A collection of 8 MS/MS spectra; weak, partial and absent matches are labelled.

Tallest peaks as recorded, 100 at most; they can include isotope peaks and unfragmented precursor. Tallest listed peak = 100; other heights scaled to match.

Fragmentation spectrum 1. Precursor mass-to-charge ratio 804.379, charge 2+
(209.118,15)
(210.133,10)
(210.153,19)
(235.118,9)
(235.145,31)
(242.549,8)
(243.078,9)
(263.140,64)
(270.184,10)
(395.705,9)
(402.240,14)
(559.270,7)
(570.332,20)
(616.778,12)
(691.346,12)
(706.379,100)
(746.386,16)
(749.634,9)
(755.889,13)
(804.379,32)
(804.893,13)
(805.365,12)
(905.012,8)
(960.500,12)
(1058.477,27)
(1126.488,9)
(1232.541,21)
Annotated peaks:
- 402.240: y3 +HNK[Label:2H(4)]
- 570.332: y5 +PA
- 1058.477: y9
- 1232.541: y11 +SS
- 616.778: y11 2+
- 263.140: b2 +VY
- 960.500: y9-H3PO4
- 235.145: a2
- 804.379: prec 2+
Interpretation: VYISSPHSS[Phospho]PAHNK[Label:2H(4)]
Assignment confidence: likely, 75%
Alternatives: VYISSPHS[Phospho]SPAHNK[Label:2H(4)] (long shot, 15%)
Organism: Homo sapiens; Measured neutral mass: 1606.743 Da

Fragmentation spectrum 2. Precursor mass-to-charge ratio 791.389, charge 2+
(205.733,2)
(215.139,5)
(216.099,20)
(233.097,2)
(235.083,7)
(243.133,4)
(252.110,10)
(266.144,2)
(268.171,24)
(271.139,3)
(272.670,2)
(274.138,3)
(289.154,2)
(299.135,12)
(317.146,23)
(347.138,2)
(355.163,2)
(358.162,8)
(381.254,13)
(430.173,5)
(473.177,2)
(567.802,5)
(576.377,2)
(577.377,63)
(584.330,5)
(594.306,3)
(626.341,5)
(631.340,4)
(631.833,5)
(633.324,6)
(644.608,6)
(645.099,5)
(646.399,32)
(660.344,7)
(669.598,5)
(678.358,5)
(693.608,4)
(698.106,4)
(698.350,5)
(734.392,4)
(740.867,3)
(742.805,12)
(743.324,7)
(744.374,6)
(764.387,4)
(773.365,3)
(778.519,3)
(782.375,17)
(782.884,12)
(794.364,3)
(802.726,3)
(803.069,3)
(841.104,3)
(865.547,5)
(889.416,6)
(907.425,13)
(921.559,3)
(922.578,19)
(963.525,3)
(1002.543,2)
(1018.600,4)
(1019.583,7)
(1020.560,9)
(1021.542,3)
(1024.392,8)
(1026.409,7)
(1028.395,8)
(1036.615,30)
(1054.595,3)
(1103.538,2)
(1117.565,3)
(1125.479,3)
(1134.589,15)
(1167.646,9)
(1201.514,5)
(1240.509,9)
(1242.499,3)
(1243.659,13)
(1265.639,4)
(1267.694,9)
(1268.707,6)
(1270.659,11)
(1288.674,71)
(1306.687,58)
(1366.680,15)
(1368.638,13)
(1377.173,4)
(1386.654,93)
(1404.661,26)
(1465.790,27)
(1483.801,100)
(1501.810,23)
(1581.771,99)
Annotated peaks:
- 268.171: y2 +SR[Label:13C(6)]
- 381.254: y3 +I
- 577.377: y5 +PV
- 744.374: y6 +S[Phospho]
- 963.525: y8 +SK[Label:2H(4)]
- 1020.560: y9 +G
- 1134.589: y10 +N
- 567.802: y10 2+
- 1265.639: y11 +M
- 633.324: y11 2+
- 1366.680: y12 +T
- 740.867: y13 2+ +N
- 216.099: b2 +TN
- 317.146: b3 +T
- 1201.514: b11
- 646.399: y6-H3PO4
- 778.519: y7-H3PO4
- 865.547: y8-H3PO4
- 922.578: y9-H3PO4
- 1002.543: y9-H2O
- 1036.615: y10-H3PO4
- 1117.565: y10-NH3
- 1167.646: y11-H3PO4
- 584.330: y11-H3PO4 2+
- 299.135: b3-H2O
- 430.173: b4-H2O
- 907.425: b9-H3PO4
- 1103.538: b11-H3PO4
- 289.154: a3
- 782.375: prec-H2O 2+
- 1581.771: prec
- 347.138: internal-NTM
- 782.884: prec-H2O 2+ isotope
Interpretation: TNTMNGSK[Label:2H(4)]S[Phospho]PVISR[Label:13C(6)]
Assignment confidence: near certain, 99%
Alternatives: none found
Monoisotopic mass: 1580.7627 Da; Share of listed intensity explained: 42%; Bonds covered: 10 of 13; Organism: Homo sapiens; Measured neutral mass: 1580.763 Da

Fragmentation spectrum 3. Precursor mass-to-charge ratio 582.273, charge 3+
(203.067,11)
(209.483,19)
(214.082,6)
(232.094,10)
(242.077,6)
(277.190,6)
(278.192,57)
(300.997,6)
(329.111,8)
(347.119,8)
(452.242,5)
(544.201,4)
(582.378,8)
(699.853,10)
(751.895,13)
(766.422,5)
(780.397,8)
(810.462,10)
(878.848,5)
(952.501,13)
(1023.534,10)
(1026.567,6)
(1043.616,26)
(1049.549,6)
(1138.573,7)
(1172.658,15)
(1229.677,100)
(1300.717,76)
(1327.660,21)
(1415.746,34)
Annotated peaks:
- 278.192: y2 +PR[Label:13C(6)]
- 1327.660: y12
- 699.853: y13 2+ +A
- 232.094: b3 +SGS
- 347.119: b4 +D
- 810.462: y8-H3PO4
- 1043.616: y10-H3PO4
- 1172.658: y11-H3PO4
- 1229.677: y12-H3PO4
- 1300.717: y13-H3PO4
- 1415.746: y14-H3PO4
- 751.895: y15-H3PO4 2+
- 780.397: y16-H3PO4 2+
- 214.082: b3-H2O
- 329.111: b4-H2O
- 203.067: internal-SD
Interpretation: SGSDAGEAR[Label:13C(6)]PPTPAS[Phospho]PR[Label:13C(6)]
Assignment confidence: very likely, 90%
Alternatives: SGSDAGEAR[Label:13C(6)]PPT[Phospho]PASPR[Label:13C(6)] (long shot, 10%)
Monoisotopic mass: 1743.7980 Da; Share of listed intensity explained: 80%; Bonds covered: 4 of 16; Organism: Homo sapiens; Measured neutral mass: 1743.797 Da

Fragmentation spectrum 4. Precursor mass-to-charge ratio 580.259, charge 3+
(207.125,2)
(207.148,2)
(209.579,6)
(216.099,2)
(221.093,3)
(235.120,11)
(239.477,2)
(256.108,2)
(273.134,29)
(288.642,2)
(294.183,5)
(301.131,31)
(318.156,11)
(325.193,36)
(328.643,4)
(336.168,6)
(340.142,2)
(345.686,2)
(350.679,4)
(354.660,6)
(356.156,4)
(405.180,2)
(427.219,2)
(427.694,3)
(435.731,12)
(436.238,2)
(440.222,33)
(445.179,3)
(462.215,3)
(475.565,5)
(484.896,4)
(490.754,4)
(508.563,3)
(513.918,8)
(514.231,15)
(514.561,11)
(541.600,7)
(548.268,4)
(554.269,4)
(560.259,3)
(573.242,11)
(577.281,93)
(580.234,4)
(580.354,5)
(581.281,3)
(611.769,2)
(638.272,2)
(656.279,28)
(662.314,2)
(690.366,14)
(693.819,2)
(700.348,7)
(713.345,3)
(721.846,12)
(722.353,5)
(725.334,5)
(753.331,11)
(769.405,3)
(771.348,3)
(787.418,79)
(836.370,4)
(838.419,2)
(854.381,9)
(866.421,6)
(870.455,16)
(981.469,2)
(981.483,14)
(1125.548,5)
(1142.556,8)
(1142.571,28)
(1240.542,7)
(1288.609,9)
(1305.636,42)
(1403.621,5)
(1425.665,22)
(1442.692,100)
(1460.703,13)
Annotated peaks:
- 325.193: y3 +GSR[Label:13C(6)]
- 440.222: y4 +D
- 577.281: y5 +H
- 690.366: y6 +L
- 345.686: y6 2+
- 787.418: y7 +P
- 1240.542: y11
- 1403.621: y12 +Y
- 514.231: y13 3+ +H
- 336.168: b3 +TPH
- 771.348: b7
- 560.259: y5-NH3
- 769.405: y7-H2O
- 870.455: y8-H3PO4
- 435.731: y8-H3PO4 2+
- 1142.571: y11-H3PO4
- 611.769: y11-H2O 2+
- 1305.636: y12-H3PO4
- 1442.692: y13-H3PO4
- 721.846: y13-H3PO4 2+
- 318.156: b3-H2O
- 753.331: b7-H2O
- 854.381: b8-H3PO4
- 427.694: b8-H3PO4 2+
- 573.242: b10-NH3 2+
- 207.125: internal-PH-CO
- 216.099: internal-SQ
- 221.093: internal-YG
- 235.120: internal-PH
- 273.134: internal-HY-CO
- 301.131: internal-HY
- 514.561: y13 3+ isotope
- 722.353: y13-H3PO4 2+ isotope
Interpretation: TPHYGSQT[Phospho]PLHDGSR[Label:13C(6)]
Assignment confidence: near certain, 99%
Alternatives: none found
Monoisotopic mass: 1737.7567 Da; Share of listed intensity explained: 73%; Bonds covered: 9 of 14; Organism: Homo sapiens; Measured neutral mass: 1737.755 Da

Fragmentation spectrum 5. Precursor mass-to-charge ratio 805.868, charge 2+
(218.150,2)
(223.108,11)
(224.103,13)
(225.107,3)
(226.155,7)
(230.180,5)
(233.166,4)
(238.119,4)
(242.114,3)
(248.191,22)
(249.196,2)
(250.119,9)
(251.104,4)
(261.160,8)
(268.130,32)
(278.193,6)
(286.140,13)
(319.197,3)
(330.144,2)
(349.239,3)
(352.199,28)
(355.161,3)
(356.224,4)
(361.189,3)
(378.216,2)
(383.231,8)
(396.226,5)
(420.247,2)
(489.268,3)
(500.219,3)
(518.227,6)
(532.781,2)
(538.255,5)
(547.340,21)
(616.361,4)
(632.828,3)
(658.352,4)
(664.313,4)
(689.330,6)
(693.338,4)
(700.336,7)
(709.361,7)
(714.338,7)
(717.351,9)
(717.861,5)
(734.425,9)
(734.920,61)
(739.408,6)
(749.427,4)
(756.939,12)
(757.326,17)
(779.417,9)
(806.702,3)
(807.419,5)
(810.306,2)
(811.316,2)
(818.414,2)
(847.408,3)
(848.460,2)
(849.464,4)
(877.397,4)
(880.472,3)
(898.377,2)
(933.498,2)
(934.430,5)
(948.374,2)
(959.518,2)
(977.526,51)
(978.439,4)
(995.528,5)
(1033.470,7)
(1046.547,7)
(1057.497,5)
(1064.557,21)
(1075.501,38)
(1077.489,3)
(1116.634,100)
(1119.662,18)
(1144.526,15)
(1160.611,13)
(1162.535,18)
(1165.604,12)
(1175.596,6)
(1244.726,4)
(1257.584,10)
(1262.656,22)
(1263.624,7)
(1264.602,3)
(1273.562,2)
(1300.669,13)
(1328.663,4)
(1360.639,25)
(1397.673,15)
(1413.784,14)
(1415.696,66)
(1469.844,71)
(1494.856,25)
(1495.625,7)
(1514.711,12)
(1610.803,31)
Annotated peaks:
- 248.191: y2 +PK[Label:2H(4)]
- 349.239: y3 +T
- 547.340: y5 +PT
- 714.338: y6 +S[Phospho]
- 877.397: y7 +Y
- 1075.501: y9 +PT
- 538.255: y9 2+
- 1162.535: y10 +S
- 1360.639: y12 +PT
- 251.104: b2 +YS
- 230.180: y2-H2O
- 616.361: y6-H3PO4
- 880.472: y8-H3PO4
- 977.526: y9-H3PO4
- 1057.497: y9-H2O
- 489.268: y9-H3PO4 2+
- 1064.557: y10-H3PO4
- 1144.526: y10-H2O
- 532.781: y10-H3PO4 2+
- 1165.604: y11-H3PO4
- 1262.656: y12-H3PO4
- 330.144: b3-H2O
- 518.227: b5-H2O
- 223.108: a2
- 268.130: internal-SPT-H2O
- 286.140: internal-SPT
- 249.196: y2 isotope
Interpretation: YSPTSPTYS[Phospho]PTTPK[Label:2H(4)]
Assignment confidence: near certain, 99%
Alternatives: none found
Monoisotopic mass: 1609.7215 Da; Share of listed intensity explained: 32%; Bonds covered: 8 of 13; Organism: Homo sapiens; Measured neutral mass: 1609.721 Da

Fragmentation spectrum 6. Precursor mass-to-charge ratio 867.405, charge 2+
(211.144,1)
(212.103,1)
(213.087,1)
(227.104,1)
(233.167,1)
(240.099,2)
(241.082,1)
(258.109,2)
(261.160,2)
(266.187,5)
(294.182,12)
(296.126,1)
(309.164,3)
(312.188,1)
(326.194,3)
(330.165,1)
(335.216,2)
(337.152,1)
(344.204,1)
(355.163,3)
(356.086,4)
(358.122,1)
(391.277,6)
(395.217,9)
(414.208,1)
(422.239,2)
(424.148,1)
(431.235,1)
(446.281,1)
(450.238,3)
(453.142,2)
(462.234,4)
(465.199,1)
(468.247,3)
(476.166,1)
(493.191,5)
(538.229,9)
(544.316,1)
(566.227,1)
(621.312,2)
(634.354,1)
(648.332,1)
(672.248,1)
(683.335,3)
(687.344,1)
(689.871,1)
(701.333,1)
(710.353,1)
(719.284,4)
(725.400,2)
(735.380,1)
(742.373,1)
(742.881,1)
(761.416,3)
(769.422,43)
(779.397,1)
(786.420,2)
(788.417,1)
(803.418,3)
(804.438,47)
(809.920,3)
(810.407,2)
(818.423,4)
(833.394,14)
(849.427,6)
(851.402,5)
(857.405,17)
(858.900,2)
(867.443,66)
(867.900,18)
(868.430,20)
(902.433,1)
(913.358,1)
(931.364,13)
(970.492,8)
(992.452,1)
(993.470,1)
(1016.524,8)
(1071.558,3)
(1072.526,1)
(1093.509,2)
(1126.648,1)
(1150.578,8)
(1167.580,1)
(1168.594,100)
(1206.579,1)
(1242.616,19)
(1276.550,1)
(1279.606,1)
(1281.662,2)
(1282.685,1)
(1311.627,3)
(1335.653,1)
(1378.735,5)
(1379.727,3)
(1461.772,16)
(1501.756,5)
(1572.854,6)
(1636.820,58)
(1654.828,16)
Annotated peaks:
- 683.335: y6
- 857.405: y8 +SS
- 970.492: y9 +I
- 1071.558: y10 +T
- 1168.594: y11 +P
- 1281.662: y12 +L
- 1378.735: y13 +P
- 689.871: y13 2+
- 356.086: b3 +SST[Phospho]
- 453.142: b4 +P
- 566.227: b5 +L
- 1150.578: y11-H2O
- 1461.772: y14-H3PO4
- 258.109: b3-H3PO4
- 355.163: b4-H3PO4
- 468.247: b5-H3PO4
- 538.229: a5
- 818.423: prec-H3PO4 2+
- 858.900: prec-NH3 2+
- 1379.727: y13 isotope
Interpretation: SST[Phospho]PLPTISSSAENTR[Label:13C(6)]
Assignment confidence: likely, 70%
Alternatives: S[Phospho]STPLPTISSSAENTR[Label:13C(6)] (long shot, 20%); SS[Phospho]TPLPTISSSAENTR[Label:13C(6)] (long shot, 5%)
Organism: Homo sapiens; Measured neutral mass: 1732.795 Da

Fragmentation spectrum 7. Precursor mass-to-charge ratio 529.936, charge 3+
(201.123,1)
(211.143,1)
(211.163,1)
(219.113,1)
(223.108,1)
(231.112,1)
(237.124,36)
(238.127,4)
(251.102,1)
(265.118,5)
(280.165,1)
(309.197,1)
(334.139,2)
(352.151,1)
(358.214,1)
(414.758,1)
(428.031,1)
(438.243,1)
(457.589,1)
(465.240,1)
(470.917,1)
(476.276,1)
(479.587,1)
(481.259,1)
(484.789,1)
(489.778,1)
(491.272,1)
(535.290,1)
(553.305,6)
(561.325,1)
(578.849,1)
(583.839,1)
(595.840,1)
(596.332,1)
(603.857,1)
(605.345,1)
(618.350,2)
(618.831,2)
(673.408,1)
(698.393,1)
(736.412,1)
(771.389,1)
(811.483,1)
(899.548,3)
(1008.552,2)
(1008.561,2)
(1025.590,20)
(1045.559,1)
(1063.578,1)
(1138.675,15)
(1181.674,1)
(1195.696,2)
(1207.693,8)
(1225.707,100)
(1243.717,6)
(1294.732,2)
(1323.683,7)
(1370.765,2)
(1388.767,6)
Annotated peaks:
- 553.305: y5
- 358.214: y6 2+ +R[Label:13C(6)]
- 414.758: y7 2+ +L
- 899.548: y8 +A
- 618.831: y11 2+ +LGS[Phospho]
- 1323.683: y12 +S
- 265.118: b2 +TY
- 352.151: b3 +S
- 465.240: b4 +L
- 438.243: y4-H2O
- 535.290: y5-H2O
- 698.393: y6-NH3
- 811.483: y7-NH3
- 484.789: y9-H3PO4 2+
- 1025.590: y10-H3PO4
- 1138.675: y11-H3PO4
- 1225.707: y12-H3PO4
- 1388.767: y13-H3PO4
- 334.139: b3-H2O
- 237.124: a2
- 201.123: internal-SL
- 223.108: internal-YS-CO
- 251.102: internal-YS
- 238.127: a2 isotope
Interpretation: TYSLGS[Phospho]ALR[Label:13C(6)]PSTSR[Label:13C(6)]
Assignment confidence: near certain, 98%
Alternatives: none found
Monoisotopic mass: 1586.7856 Da; Share of listed intensity explained: 83%; Bonds covered: 7 of 13; Organism: Homo sapiens; Measured neutral mass: 1586.786 Da

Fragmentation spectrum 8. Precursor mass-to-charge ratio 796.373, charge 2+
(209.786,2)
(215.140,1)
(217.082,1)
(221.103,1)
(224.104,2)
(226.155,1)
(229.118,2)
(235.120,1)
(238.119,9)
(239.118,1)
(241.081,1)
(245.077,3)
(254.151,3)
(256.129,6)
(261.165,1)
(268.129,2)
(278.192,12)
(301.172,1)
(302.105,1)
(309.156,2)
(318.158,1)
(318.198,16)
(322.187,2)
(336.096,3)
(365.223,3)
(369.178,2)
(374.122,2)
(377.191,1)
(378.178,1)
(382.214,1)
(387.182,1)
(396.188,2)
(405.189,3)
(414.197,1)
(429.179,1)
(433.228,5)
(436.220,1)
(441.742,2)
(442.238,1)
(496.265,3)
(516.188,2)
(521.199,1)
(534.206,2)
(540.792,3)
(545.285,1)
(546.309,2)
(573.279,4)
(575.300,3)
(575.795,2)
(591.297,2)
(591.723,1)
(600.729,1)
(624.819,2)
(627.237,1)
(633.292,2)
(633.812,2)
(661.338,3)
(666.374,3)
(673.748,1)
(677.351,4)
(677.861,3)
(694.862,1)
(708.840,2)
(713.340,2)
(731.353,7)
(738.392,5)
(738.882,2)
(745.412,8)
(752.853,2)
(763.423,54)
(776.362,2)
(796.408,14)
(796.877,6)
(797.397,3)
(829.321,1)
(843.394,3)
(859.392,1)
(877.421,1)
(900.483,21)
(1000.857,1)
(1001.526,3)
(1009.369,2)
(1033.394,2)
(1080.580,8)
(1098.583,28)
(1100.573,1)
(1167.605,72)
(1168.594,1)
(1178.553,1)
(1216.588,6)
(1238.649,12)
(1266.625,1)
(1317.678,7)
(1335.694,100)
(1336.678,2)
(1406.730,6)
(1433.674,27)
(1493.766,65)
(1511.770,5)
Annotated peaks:
- 278.192: y2 +PR[Label:13C(6)]
- 365.223: y3 +S
- 496.265: y4 +M
- 666.374: y6 +GL
- 763.423: y7 +P
- 382.214: y7 2+
- 900.483: y8 +H
- 1001.526: y9 +T
- 1098.583: y10 +P
- 633.292: y11 2+ +S[Phospho]
- 1433.674: y13 +PA
- 752.853: y14 2+ +A
- 256.129: b3 +SAP
- 829.321: b8
- 261.165: y2-NH3
- 745.412: y7-H2O
- 441.742: y8-H2O 2+
- 442.238: y8-NH3 2+
- 1080.580: y10-H2O
- 540.792: y10-H2O 2+
- 1167.605: y11-H3PO4
- 1238.649: y12-H3PO4
- 1335.694: y13-H3PO4
- 1406.730: y14-H3PO4
- 238.119: b3-H2O
- 309.156: b4-H2O
- 396.188: b5-H3PO4
- 731.353: b8-H3PO4
- 1216.588: b13-H3PO4
- 235.120: internal-HP
- 336.096: internal-PAS[Phospho]
Interpretation: SAPAS[Phospho]PTHPGLMSPR[Label:13C(6)]
Assignment confidence: very likely, 95%
Alternatives: none found
Monoisotopic mass: 1590.7321 Da; Share of listed intensity explained: 64%; Bonds covered: 12 of 14; Organism: Homo sapiens; Measured neutral mass: 1590.731 Da

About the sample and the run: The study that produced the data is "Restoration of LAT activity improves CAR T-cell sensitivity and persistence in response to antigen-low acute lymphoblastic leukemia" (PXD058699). The analysed material came from Homo sapiens. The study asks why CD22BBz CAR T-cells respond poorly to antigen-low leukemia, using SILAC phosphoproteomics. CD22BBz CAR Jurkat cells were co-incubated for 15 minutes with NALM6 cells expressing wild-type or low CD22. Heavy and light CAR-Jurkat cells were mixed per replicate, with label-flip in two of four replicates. SDS/TCEP lysis, SP3 digestion with Lys-C/trypsin, TiO2 then Fe-NTA phosphopeptide enrichment, high-pH C18 fractionation into 12 concatenated fractions; SILAC (light/medium/heavy) analysed on Q Exactive HF-X. The peptides result from digestion with trypsin. Instrument of acquisition: Q Exactive HF-X. Peaks come from MaxQuant's processed lists, in which most multiply charged fragments are given as 1+.